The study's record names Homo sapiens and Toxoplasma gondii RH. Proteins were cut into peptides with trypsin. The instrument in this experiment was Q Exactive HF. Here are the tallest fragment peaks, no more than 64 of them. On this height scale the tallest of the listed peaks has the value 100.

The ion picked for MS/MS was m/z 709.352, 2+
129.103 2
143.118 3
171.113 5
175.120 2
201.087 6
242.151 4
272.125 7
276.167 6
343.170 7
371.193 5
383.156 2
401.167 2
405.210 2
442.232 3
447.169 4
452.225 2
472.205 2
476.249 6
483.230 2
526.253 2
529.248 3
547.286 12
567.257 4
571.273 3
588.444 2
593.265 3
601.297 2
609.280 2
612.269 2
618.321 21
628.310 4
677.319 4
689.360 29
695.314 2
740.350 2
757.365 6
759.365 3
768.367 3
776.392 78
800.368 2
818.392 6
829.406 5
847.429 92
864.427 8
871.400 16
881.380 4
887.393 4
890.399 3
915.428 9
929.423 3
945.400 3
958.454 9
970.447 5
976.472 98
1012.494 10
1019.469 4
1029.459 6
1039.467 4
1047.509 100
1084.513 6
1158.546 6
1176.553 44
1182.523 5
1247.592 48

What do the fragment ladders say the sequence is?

At charge 2+, a precursor m/z of 709.352 gives a neutral mass of 1416.689 Da.

The y ions, taken from the C-terminus, build up from water plus a proton (19.018):
y1 175.120: +156.102 = R
y2 276.167: +101.047 = T
y3 405.210: +129.043 = E
y4 476.249: +71.039 = A
y5 547.286: +71.037 = A
y6 618.321: +71.035 = A
y7 689.360: +71.039 = A
y8 776.392: +87.032 = S
y9 847.429: +71.037 = A
y10 976.472: +129.043 = E
y11 1047.509: +71.037 = A
y12 1176.553: +129.044 = E
y13 1247.592: +71.039 = A
From the final y ion to the full peptide (MH+): 170.10 = a gap that could be A + V, or G + L/I

b ladder from the N-terminus, baseline proton = 1.007:
b2 171.113: +170.106 = a gap that could be A + V, or G + L/I
b3 242.151: +71.038 = A
b4 371.193: +129.042 = E
b5 442.232: +71.039 = A
b6 571.273: +129.041 = E

Result: (170.106 Da)AEAEASAAAAETR, incomplete where a mass is shown.

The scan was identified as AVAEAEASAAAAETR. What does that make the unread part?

170.106 Da is AV, whose residues add up to 170.106.
Total: 1416.684 Da calculated, 1416.689 Da from the precursor.

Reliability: 99%
Interpreted peaks:
1047.509 → y11
976.472 → y10
847.429 → y9
776.392 → y8
1247.592 → y13
1176.553 → y12
689.360 → y7
618.321 → y6
547.286 → y5
958.454 → y10-18
272.125 → AEA internal
201.087 → AE internal
1158.546 → y12-18
476.249 → y4
276.167 → y2
171.113 → b2
371.193 → b4
242.151 → b3
571.273 → b6
759.365 → y8-17
442.232 → b5
143.118 → a2
401.167 → AEAE internal
601.297 → y6-17
175.120 → y1
405.210 → y3